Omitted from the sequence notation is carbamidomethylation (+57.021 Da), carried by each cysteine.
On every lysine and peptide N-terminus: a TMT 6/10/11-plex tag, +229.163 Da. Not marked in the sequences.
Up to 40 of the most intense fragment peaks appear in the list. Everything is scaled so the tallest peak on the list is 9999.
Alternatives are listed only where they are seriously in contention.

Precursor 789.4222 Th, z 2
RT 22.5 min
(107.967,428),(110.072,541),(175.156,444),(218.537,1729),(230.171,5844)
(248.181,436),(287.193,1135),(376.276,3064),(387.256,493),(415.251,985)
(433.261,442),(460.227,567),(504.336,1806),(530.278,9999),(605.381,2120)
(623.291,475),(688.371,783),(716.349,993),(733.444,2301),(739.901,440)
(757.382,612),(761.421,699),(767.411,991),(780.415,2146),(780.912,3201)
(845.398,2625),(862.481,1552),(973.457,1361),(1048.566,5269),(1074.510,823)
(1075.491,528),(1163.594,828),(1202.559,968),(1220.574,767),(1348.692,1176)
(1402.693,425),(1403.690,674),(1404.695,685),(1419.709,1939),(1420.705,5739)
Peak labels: 376.276: y1 +K, 504.336: y2 +Q, 605.381: y3 +T, 733.444: y4 +Q, 862.481: y5 +E, 1048.566: y6 +W, 1163.594: y7 +D, 287.193: b1 +G, 415.251: b2 +Q, 530.278: b3 +D, 716.349: b4 +W, 845.398: b5 +E, 973.457: b6 +Q, 1074.510: b7 +T, 1202.559: b8 +Q, 387.256: a2, 780.415: precursor-H2O²⁺, 780.912: precursor-NH3²⁺, 230.171: whole tag
Sequences that fit:
1. GQDWEQTQK, probability 99%
Mods: only the fixed ones
Elemental formula: C63[13C]8H110N16[15N]2O22
Theoretical neutral mass: 1576.8251 Da
Mass error: +3.0 ppm
Matched intensity: 70%
From protein: Deaminated glutathione amidase (Nit1, Q7TQ94)
Position in protein: 134-142
Precursor neutral mass: 1576.830 Da
Order not shown by the fragments: none

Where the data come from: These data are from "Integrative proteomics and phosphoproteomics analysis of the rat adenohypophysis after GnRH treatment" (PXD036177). The sample originates from Rattus norvegicus. Conditions of this sample: material: adenohypophysis; multiplexed conditions: negative control and GnRH (gonadorelin) treated. The peptides result from digestion with trypsin. The instrument was Q Exactive HF, and the fragmentation method was HCD.